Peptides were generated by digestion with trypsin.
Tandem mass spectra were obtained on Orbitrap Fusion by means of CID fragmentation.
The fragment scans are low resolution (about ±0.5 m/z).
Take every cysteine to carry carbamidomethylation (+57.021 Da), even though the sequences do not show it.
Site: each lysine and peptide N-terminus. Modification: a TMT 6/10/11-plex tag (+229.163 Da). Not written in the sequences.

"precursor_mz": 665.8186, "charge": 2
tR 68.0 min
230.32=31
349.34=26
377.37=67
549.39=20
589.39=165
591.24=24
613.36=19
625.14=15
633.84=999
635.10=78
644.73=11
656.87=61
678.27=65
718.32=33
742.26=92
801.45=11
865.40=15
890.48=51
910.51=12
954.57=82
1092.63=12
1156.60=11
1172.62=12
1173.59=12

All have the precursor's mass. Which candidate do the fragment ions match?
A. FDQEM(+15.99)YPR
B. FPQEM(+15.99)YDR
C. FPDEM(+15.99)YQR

Candidate C.

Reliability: very high
Peak annotations:
  349.34 a(1)
  377.37 b(1)
  589.39 b(3)
  656.87 prec-18^2
  718.32 b(4)
  742.26 y(5)
  865.40 b(5)
  954.57 y(7)
  1156.60 b(7)